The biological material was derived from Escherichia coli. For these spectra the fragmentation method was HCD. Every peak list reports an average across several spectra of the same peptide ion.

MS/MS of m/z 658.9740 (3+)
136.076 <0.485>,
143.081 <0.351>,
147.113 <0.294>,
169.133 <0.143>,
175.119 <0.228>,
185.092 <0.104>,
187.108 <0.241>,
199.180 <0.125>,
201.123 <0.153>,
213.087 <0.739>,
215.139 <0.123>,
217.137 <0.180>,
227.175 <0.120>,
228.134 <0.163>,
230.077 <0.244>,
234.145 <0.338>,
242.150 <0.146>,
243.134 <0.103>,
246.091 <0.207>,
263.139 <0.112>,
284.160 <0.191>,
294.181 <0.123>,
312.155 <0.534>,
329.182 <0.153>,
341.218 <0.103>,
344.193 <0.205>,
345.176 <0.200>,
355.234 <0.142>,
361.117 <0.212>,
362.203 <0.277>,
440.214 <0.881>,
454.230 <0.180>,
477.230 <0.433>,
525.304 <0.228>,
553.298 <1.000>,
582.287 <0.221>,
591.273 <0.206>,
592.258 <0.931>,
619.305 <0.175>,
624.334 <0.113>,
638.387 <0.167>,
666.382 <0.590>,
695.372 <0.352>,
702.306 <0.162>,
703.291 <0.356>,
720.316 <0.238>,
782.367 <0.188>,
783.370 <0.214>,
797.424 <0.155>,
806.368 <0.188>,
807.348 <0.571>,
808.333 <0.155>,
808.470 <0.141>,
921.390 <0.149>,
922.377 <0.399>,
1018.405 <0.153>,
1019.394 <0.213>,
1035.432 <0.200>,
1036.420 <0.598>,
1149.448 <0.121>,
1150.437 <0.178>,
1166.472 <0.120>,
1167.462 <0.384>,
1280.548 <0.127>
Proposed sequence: AAPDVQLLMNDSQN(deam)DQSK
Conf.: 99%
Mods: deamidation on N14; Explained intensity: 73%; Bond coverage: 14 of 17; Source protein: D-galactose/methyl-galactoside binding periplasmic protein MglB (mglB, P0AEE5); Taxon: Escherichia coli; Residues whose order the peaks leave open: P3-V5
Peak labels: y1 (147.113) | y2 (234.145) | y3 (362.203) | y4 (477.230) | y5 (592.258) | y6 (720.316) | y7 (807.348) | y8 (922.377) | y9 (1036.420) | y10 (1167.462) | y11 (1280.548) | b2 (143.081) | b5 (454.230) | b6 (582.287) | b7 (695.372) | y3-H2O (344.193) | y3-NH3 (345.176) | y6-H2O (702.306) | y6-NH3 (703.291) | y9-H2O (1018.405) | y9-NH3 (1019.394) | y10-H2O (1149.448) | y10-NH3 (1150.437) | int PD-CO (185.092) | int LL-CO (199.180) | int PD (213.087) | int LL (227.175) | int VQ (228.134) | int ND (230.077) | int QL (242.150) | int MN (246.091) | int PDV (312.155) | int VQL (341.218) | int QLL (355.234) | int MND (361.117) | int PDVQ (440.214) | int PDVQL (553.298) | int PDVQLL (666.382)